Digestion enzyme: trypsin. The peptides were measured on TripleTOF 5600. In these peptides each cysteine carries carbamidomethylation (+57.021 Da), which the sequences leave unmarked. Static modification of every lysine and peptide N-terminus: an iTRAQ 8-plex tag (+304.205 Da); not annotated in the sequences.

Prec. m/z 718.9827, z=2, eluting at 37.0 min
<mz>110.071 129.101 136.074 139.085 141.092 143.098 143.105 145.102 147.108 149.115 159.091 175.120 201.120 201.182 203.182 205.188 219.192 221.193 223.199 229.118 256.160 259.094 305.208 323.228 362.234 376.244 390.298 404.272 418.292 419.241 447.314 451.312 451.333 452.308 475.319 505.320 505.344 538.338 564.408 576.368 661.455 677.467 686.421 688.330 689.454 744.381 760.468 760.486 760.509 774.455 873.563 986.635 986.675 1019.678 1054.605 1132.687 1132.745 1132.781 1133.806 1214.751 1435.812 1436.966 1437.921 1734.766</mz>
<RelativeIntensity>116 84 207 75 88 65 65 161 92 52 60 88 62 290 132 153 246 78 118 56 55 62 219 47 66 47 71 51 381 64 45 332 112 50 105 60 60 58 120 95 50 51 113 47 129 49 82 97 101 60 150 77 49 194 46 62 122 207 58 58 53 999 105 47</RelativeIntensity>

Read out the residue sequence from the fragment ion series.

At charge 2+, a precursor m/z of 718.9827 gives a neutral mass of 1435.951 Da.

From a start of water plus a proton (19.018), the y ions read from the C-terminal end:
y1 451.312: +432.294 = K(+304.21)
y2 564.408: +113.096 = L/I
y 1019.678: +455.270 = an unresolved gap
Step from the final y ion to the whole peptide (MH+): 417.28 = L/I with the terminal +304.21

Reading the b ions from the N-terminus, with a proton (1.007) as the start:
b1 418.292: +417.285 = L/I with the terminal +304.21
b2 505.320: +87.028 = S
b3 576.368: +71.048 = A
b4 689.454: +113.086 = L/I
b5 760.486: +71.032 = A
b6 873.563: +113.077 = L/I
b7 986.635: +113.072 = L/I
MH+ - H2O - last b ion: 432.31 = K(+304.21)

Match = ISALALLK, mass (calc.) = 1435.959 Da. The mass differences alone cannot distinguish L from I.

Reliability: almost certain, 99%
Ions assigned: 451.312 y1 | 564.408 y2 | 1019.678 y7 | 418.292 b1 | 505.320 b2 | 576.368 b3 | 689.454 b4 | 760.486 b5 | 873.563 b6 | 986.635 b7 | 390.298 a1 | 661.455 a4 | 1436.966 p